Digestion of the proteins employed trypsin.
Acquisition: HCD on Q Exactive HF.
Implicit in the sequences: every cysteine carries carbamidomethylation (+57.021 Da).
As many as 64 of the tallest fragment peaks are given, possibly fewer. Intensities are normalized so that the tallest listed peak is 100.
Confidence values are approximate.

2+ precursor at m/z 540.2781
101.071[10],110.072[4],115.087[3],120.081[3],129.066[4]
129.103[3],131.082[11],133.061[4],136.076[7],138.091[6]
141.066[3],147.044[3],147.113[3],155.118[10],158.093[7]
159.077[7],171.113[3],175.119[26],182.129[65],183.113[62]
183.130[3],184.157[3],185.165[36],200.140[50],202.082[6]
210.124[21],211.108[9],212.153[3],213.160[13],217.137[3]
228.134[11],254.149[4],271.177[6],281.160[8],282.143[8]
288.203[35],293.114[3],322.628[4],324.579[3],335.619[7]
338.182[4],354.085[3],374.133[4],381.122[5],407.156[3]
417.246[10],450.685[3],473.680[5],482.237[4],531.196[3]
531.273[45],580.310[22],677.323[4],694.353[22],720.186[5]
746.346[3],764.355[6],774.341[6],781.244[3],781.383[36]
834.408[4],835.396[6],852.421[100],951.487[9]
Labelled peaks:
m/z 175.119: y1
m/z 288.203: y2
m/z 417.246: y3
m/z 580.310: y4
m/z 694.353: y5
m/z 781.383: y6
m/z 852.421: y7
m/z 951.487: y8
m/z 228.134: b2
m/z 158.093: y1-17
m/z 677.323: y5-17
m/z 764.355: y6-17
m/z 834.408: y7-18
m/z 835.396: y7-17
m/z 210.124: b2-18
m/z 211.108: b2-17
m/z 281.160: b3-18
m/z 282.143: b3-17
m/z 482.237: b5-18
m/z 774.341: b7-18
m/z 101.071: a1
m/z 200.140: a2
m/z 271.177: a3
m/z 531.273: p-18(2+)
m/z 131.082: internal AS-28
m/z 141.066: internal AS-18
m/z 159.077: internal AS
m/z 171.113: internal VA
m/z 202.082: internal SN
m/z 293.114: internal YE
m/z 407.156: internal NYE
m/z 136.076: imm. Y
Top hit: QVASNYELR (prob. 99%)
Elemental formula: C46H74N14O16
Explained intensity: 64%
Backbone bonds with an ion: 8 of 8
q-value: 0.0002